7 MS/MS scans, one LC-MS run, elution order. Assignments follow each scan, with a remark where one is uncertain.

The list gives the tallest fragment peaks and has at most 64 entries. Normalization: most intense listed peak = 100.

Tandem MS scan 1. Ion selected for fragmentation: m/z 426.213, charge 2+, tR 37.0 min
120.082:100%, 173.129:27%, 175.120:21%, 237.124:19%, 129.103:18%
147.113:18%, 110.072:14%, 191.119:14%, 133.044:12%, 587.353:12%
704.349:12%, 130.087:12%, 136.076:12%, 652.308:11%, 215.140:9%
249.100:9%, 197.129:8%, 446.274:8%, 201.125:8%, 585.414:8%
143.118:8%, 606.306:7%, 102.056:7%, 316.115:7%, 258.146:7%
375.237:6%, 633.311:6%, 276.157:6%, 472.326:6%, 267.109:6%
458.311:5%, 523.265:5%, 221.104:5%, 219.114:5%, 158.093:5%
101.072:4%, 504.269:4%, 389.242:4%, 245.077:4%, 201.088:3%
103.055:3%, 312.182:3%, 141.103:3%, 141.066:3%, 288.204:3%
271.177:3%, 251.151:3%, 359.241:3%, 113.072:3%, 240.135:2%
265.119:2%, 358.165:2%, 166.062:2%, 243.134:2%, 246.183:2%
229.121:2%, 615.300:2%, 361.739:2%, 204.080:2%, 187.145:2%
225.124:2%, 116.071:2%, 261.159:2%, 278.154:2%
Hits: {"FAEDLEK": 0.99}
Ion assignments:
120.082:100% imm F, 173.129:27% ?, 175.120:21% ?, 237.124:19% ?, 129.103:18% y1-H2O
147.113:18% y1, 110.072:14% ?, 191.119:14% a2, 133.044:12% ?, 587.353:12% ?
704.349:12% y6, 130.087:12% y1-NH3, 136.076:12% ?, 652.308:11% ?, 215.140:9% ?
249.100:9% ?, 197.129:8% ?, 446.274:8% ?, 201.125:8% ?, 585.414:8% ?
143.118:8% ?, 606.306:7% ?, 102.056:7% imm E, 316.115:7% int AED, 258.146:7% y2-H2O
375.237:6% ?, 633.311:6% y5, 276.157:6% y2, 472.326:6% ?, 267.109:6% ?
458.311:5% ?, 523.265:5% ?, 221.104:5% ?, 219.114:5% b2, 158.093:5% ?
101.072:4% ?, 504.269:4% y4, 389.242:4% y3, 245.077:4% ?, 201.088:3% ?
103.055:3% ?, 312.182:3% ?, 141.103:3% ?, 141.066:3% ?, 288.204:3% ?
271.177:3% ?, 251.151:3% ?, 359.241:3% ?, 113.072:3% ?, 240.135:2% ?
265.119:2% ?, 358.165:2% int EDL, 166.062:2% ?, 243.134:2% ?, 246.183:2% ?
229.121:2% ?, 615.300:2% y5-H2O, 361.739:2% ?, 204.080:2% ?, 187.145:2% ?
225.124:2% ?, 116.071:2% ?, 261.159:2% ?, 278.154:2% ?

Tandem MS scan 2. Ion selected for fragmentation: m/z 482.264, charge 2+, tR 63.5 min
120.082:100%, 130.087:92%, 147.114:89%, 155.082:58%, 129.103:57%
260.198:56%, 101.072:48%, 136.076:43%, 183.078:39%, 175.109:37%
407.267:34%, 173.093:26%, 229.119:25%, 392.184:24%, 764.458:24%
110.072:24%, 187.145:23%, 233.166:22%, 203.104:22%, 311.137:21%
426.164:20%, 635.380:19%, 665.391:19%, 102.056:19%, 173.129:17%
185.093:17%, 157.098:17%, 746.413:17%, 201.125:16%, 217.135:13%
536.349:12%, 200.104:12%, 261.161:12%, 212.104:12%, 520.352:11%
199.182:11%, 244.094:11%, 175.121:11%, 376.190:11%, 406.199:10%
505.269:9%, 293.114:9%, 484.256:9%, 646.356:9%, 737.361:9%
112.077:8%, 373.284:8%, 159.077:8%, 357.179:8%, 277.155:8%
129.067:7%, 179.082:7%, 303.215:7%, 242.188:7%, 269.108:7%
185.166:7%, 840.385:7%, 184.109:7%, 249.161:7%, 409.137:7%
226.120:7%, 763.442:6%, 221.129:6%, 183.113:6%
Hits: {"EAQDIFLK": 0.99}
Ion assignments:
120.082:100% imm F, 130.087:92% y1-NH3, 147.114:89% y1, 155.082:58% ?, 129.103:57% y1-H2O
260.198:56% y2, 101.072:48% imm Q, 136.076:43% ?, 183.078:39% b2-H2O, 175.109:37% ?
407.267:34% y3, 173.093:26% a2, 229.119:25% int DI, 392.184:24% ?, 764.458:24% ?
110.072:24% ?, 187.145:23% ?, 233.166:22% int IF-CO, 203.104:22% ?, 311.137:21% b3-H2O
426.164:20% b4-H2O, 635.380:19% y5, 665.391:19% ?, 102.056:19% a1, 173.129:17% ?
185.093:17% ?, 157.098:17% ?, 746.413:17% y6-NH3, 201.125:16% int DI-CO, 217.135:13% ?
536.349:12% ?, 200.104:12% int AQ, 261.161:12% int IF, 212.104:12% ?, 520.352:11% y4
199.182:11% ?, 244.094:11% int QD, 175.121:11% ?, 376.190:11% int DIF, 406.199:10% ?
505.269:9% ?, 293.114:9% ?, 484.256:9% ?, 646.356:9% ?, 737.361:9% ?
112.077:8% ?, 373.284:8% ?, 159.077:8% ?, 357.179:8% int QDI, 277.155:8% ?
129.067:7% ?, 179.082:7% ?, 303.215:7% ?, 242.188:7% y2-H2O, 269.108:7% ?
185.166:7% ?, 840.385:7% ?, 184.109:7% ?, 249.161:7% ?, 409.137:7% ?
226.120:7% ?, 763.442:6% y6, 221.129:6% ?, 183.113:6% ?

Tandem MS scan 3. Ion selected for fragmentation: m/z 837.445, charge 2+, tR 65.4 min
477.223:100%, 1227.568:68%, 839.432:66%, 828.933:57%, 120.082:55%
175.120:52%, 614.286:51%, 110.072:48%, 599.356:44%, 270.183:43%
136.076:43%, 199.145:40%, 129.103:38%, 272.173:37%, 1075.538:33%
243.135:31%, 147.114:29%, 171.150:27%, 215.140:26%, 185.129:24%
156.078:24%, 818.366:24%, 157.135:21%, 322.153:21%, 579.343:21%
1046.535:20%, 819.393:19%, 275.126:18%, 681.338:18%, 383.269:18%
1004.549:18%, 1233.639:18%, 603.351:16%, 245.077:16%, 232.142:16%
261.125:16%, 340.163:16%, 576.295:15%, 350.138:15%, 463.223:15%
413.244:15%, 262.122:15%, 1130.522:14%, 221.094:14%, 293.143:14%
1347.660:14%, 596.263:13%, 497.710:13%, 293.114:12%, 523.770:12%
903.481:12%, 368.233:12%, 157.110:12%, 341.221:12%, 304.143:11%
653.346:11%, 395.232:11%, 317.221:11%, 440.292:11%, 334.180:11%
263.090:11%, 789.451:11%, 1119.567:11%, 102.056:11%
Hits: {"RILTDYGFEGHPLR": 0.90}
Ion assignments:
477.223:100% ?, 1227.568:68% ?, 839.432:66% ?, 828.933:57% precursor-NH3²⁺, 120.082:55% imm F
175.120:52% y1, 614.286:51% ?, 110.072:48% imm H, 599.356:44% b5, 270.183:43% ?
136.076:43% imm Y, 199.145:40% ?, 129.103:38% ?, 272.173:37% ?, 1075.538:33% y9
243.135:31% ?, 147.114:29% ?, 171.150:27% ?, 215.140:26% ?, 185.129:24% ?
156.078:24% ?, 818.366:24% ?, 157.135:21% ?, 322.153:21% ?, 579.343:21% y5
1046.535:20% ?, 819.393:19% ?, 275.126:18% ?, 681.338:18% ?, 383.269:18% ?
1004.549:18% ?, 1233.639:18% ?, 603.351:16% ?, 245.077:16% ?, 232.142:16% ?
261.125:16% ?, 340.163:16% ?, 576.295:15% ?, 350.138:15% ?, 463.223:15% ?
413.244:15% ?, 262.122:15% ?, 1130.522:14% ?, 221.094:14% ?, 293.143:14% ?
1347.660:14% ?, 596.263:13% ?, 497.710:13% ?, 293.114:12% ?, 523.770:12% ?
903.481:12% ?, 368.233:12% y3-NH3, 157.110:12% y1-H2O, 341.221:12% ?, 304.143:11% ?
653.346:11% ?, 395.232:11% ?, 317.221:11% ?, 440.292:11% ?, 334.180:11% ?
263.090:11% ?, 789.451:11% ?, 1119.567:11% ?, 102.056:11% imm E

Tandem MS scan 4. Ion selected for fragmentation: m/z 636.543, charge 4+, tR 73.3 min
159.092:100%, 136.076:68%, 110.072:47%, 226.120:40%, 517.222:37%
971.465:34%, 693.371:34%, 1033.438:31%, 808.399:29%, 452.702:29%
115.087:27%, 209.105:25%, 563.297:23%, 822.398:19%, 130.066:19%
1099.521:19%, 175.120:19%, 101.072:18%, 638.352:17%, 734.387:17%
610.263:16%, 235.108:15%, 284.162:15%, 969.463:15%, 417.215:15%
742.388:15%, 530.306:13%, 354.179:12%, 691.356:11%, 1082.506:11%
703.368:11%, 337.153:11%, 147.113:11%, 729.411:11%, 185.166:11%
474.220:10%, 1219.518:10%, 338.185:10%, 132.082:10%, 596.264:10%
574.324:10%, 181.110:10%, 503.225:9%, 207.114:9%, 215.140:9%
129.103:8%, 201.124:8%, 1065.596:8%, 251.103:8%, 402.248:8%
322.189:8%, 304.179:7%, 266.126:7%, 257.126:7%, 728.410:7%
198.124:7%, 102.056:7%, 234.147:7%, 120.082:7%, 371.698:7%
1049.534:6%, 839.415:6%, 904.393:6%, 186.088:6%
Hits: {"HQAHLSDDEWPQQYDYQNIR": 0.99}
Ion assignments:
159.092:100% imm W, 136.076:68% imm Y, 110.072:47% imm H, 226.120:40% int PQ, 517.222:37% b9²⁺
971.465:34% y7, 693.371:34% y5, 1033.438:31% b9, 808.399:29% y6, 452.702:29% b8²⁺
115.087:27% ?, 209.105:25% int AH, 563.297:23% ?, 822.398:19% ?, 130.066:19% ?
1099.521:19% y8, 175.120:19% y1, 101.072:18% imm Q, 638.352:17% ?, 734.387:17% ?
610.263:16% b10²⁺, 235.108:15% ?, 284.162:15% ?, 969.463:15% ?, 417.215:15% ?
742.388:15% ?, 530.306:13% y4, 354.179:12% int PQQ, 691.356:11% ?, 1082.506:11% ?
703.368:11% ?, 337.153:11% ?, 147.113:11% ?, 729.411:11% ?, 185.166:11% ?
474.220:10% b4, 1219.518:10% b10, 338.185:10% int HLS, 132.082:10% ?, 596.264:10% ?
574.324:10% ?, 181.110:10% int AH-CO, 503.225:9% ?, 207.114:9% ?, 215.140:9% ?
129.103:8% ?, 201.124:8% int LS, 1065.596:8% ?, 251.103:8% ?, 402.248:8% y3
322.189:8% int AHL, 304.179:7% ?, 266.126:7% b2, 257.126:7% int QQ, 728.410:7% ?
198.124:7% int PQ-CO, 102.056:7% imm E, 234.147:7% ?, 120.082:7% ?, 371.698:7% ?
1049.534:6% ?, 839.415:6% ?, 904.393:6% b8, 186.088:6% ?

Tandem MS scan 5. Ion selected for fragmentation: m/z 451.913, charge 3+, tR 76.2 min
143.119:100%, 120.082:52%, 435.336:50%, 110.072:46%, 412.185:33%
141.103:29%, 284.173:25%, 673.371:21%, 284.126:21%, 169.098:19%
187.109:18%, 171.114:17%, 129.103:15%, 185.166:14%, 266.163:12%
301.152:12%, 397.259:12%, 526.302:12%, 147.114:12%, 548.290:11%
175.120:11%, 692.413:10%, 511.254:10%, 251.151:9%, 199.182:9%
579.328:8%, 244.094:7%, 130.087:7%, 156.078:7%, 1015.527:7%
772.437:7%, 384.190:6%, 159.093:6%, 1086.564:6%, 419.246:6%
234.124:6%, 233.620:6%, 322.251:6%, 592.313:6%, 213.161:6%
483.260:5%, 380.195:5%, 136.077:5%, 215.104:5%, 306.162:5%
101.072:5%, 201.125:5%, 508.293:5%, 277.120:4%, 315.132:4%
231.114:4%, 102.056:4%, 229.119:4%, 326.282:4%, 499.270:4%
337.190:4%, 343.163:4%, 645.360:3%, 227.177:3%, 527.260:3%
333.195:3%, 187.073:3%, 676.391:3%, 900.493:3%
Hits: {"GLPADQVFELHK": 0.99}
Ion assignments:
143.119:100% a2, 120.082:52% imm F, 435.336:50% ?, 110.072:46% imm H, 412.185:33% int PADQ
141.103:29% int PA-CO, 284.173:25% y2, 673.371:21% y5, 284.126:21% int PAD, 169.098:19% int PA
187.109:18% ?, 171.114:17% b2, 129.103:15% y1-H2O, 185.166:14% ?, 266.163:12% y2-H2O
301.152:12% ?, 397.259:12% y3, 526.302:12% y4, 147.114:12% y1, 548.290:11% ?
175.120:11% ?, 692.413:10% ?, 511.254:10% int PADQV, 251.151:9% int LH, 199.182:9% ?
579.328:8% ?, 244.094:7% int DQ, 130.087:7% y1-NH3, 156.078:7% ?, 1015.527:7% y8
772.437:7% y6, 384.190:6% ?, 159.093:6% ?, 1086.564:6% y9, 419.246:6% ?
234.124:6% ?, 233.620:6% ?, 322.251:6% ?, 592.313:6% y10²⁺, 213.161:6% ?
483.260:5% ?, 380.195:5% int ELH, 136.077:5% ?, 215.104:5% ?, 306.162:5% ?
101.072:5% imm Q, 201.125:5% ?, 508.293:5% y4-H2O, 277.120:4% int FE, 315.132:4% int ADQ
231.114:4% ?, 102.056:4% imm E, 229.119:4% ?, 326.282:4% ?, 499.270:4% ?
337.190:4% y5²⁺, 343.163:4% int DQV, 645.360:3% ?, 227.177:3% ?, 527.260:3% ?
333.195:3% ?, 187.073:3% int AD, 676.391:3% ?, 900.493:3% y7

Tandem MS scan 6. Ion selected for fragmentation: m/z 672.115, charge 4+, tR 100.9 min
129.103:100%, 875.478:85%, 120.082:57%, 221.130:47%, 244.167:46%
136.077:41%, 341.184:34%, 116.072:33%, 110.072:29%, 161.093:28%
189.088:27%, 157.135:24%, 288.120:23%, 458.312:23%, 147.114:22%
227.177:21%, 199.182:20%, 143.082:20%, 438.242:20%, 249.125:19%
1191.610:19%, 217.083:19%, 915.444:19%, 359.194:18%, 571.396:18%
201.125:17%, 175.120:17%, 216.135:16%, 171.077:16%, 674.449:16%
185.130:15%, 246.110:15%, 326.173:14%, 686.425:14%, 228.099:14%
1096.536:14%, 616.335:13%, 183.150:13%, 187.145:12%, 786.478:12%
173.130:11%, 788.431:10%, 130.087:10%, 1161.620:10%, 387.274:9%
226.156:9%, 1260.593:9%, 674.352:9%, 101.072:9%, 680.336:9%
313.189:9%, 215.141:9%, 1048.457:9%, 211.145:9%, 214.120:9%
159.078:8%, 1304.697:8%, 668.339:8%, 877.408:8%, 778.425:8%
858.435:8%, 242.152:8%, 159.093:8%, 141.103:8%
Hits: {"SKSEALPLDLDNIKPMDHLQPVPK": 0.60, "another sequence or form": 0.40}
Ion assignments:
129.103:100% y1-H2O, 875.478:85% ?, 120.082:57% ?, 221.130:47% ?, 244.167:46% y2
136.077:41% ?, 341.184:34% ?, 116.072:33% ?, 110.072:29% imm H, 161.093:28% ?
189.088:27% ?, 157.135:24% ?, 288.120:23% ?, 458.312:23% ?, 147.114:22% y1
227.177:21% ?, 199.182:20% ?, 143.082:20% b3-H2O²⁺, 438.242:20% ?, 249.125:19% ?
1191.610:19% ?, 217.083:19% ?, 915.444:19% ?, 359.194:18% ?, 571.396:18% ?
201.125:17% ?, 175.120:17% ?, 216.135:16% b2, 171.077:16% ?, 674.449:16% ?
185.130:15% ?, 246.110:15% ?, 326.173:14% ?, 686.425:14% ?, 228.099:14% ?
1096.536:14% ?, 616.335:13% b6, 183.150:13% ?, 187.145:12% ?, 786.478:12% ?
173.130:11% ?, 788.431:10% ?, 130.087:10% y1-NH3, 1161.620:10% y10, 387.274:9% ?
226.156:9% y2-H2O, 1260.593:9% ?, 674.352:9% ?, 101.072:9% imm Q, 680.336:9% ?
313.189:9% ?, 215.141:9% ?, 1048.457:9% ?, 211.145:9% ?, 214.120:9% ?
159.078:8% ?, 1304.697:8% ?, 668.339:8% ?, 877.408:8% ?, 778.425:8% ?
858.435:8% ?, 242.152:8% ?, 159.093:8% ?, 141.103:8% ?

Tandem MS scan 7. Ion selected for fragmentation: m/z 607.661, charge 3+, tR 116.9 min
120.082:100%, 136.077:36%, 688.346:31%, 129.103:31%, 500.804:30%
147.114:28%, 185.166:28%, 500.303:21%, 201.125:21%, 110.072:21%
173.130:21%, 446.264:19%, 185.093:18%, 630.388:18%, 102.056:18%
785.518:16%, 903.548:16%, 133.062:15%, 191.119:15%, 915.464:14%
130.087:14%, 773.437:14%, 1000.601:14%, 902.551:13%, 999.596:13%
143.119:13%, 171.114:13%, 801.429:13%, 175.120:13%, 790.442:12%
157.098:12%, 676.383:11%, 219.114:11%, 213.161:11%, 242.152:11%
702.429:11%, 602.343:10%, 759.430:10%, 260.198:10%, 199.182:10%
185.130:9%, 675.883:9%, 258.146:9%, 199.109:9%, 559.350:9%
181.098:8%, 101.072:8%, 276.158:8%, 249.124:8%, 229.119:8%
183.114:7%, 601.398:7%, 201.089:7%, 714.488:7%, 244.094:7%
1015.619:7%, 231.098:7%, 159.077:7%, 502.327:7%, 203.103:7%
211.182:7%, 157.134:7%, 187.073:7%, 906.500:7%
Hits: {"RPFTEGLNFEAIGLEK": 0.99}
Ion assignments:
120.082:100% imm F, 136.077:36% ?, 688.346:31% b6, 129.103:31% y1-H2O, 500.804:30% ?
147.114:28% y1, 185.166:28% ?, 500.303:21% ?, 201.125:21% ?, 110.072:21% ?
173.130:21% ?, 446.264:19% y4, 185.093:18% ?, 630.388:18% y6, 102.056:18% imm E
785.518:16% ?, 903.548:16% ?, 133.062:15% ?, 191.119:15% ?, 915.464:14% ?
130.087:14% y1-NH3, 773.437:14% a7, 1000.601:14% ?, 902.551:13% ?, 999.596:13% ?
143.119:13% ?, 171.114:13% ?, 801.429:13% b7, 175.120:13% ?, 790.442:12% ?
157.098:12% ?, 676.383:11% ?, 219.114:11% ?, 213.161:11% ?, 242.152:11% int AIG
702.429:11% ?, 602.343:10% ?, 759.430:10% y7, 260.198:10% ?, 199.182:10% ?
185.130:9% ?, 675.883:9% ?, 258.146:9% y2-H2O, 199.109:9% ?, 559.350:9% y5
181.098:8% ?, 101.072:8% ?, 276.158:8% y2, 249.124:8% ?, 229.119:8% ?
183.114:7% ?, 601.398:7% ?, 201.089:7% ?, 714.488:7% ?, 244.094:7% ?
1015.619:7% ?, 231.098:7% ?, 159.077:7% ?, 502.327:7% ?, 203.103:7% ?
211.182:7% ?, 157.134:7% ?, 187.073:7% ?, 906.500:7% y8

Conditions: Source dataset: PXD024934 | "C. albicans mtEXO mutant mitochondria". The sample under study is from Candida albicans. Experimental condition: material: isolated mitochondria; extract: FASP trypsin digest. The proteins had been digested by trypsin. Fragmentation was carried out by HCD, with LTQ Orbitrap Elite as the instrument.